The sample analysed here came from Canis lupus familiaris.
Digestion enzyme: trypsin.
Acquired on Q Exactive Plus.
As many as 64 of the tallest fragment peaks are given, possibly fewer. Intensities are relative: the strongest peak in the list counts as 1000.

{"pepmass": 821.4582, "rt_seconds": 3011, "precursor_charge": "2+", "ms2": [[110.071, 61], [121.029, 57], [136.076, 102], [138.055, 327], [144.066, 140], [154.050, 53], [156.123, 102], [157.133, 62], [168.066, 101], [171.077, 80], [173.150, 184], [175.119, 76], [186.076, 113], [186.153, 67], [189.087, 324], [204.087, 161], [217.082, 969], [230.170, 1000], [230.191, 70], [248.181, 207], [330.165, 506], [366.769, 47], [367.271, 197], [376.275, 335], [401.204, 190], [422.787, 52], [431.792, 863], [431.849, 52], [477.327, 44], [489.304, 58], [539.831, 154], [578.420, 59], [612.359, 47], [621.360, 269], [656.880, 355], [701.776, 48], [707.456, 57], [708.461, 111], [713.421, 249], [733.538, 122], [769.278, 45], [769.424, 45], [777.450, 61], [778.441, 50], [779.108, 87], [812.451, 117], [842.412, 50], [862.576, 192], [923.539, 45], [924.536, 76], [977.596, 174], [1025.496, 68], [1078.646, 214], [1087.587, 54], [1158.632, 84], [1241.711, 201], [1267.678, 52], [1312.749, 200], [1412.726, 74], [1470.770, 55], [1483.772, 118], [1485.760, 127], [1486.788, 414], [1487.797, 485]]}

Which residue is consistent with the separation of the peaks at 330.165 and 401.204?
The gap is 71.039, which matches alanine (A), residue mass 71.037.

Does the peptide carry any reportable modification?
Yes, the peptide bears a TMT 6/10/11-plex tag on K9 and a TMT 6/10/11-plex tag on K10.

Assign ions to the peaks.
y1 at 376.275; y2 at 733.538; y3 at 862.576; y4 at 977.596; y5 at 1078.646; y5^2 at 539.831; y6 at 1241.711; y6^2 at 621.360; y7 at 1312.749; y7^2 at 656.880; y8^2 at 713.421; b2 at 217.082; b3 at 330.165; b4 at 401.204; y6-18^2 at 612.359; y9-17^2 at 769.424; a2 at 189.087; precursor-18^2 at 812.451; imm(Y) at 136.076; intact tag at 230.170

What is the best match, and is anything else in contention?
SEIAYTDEK[TMT6plex]K[TMT6plex], probability 0.99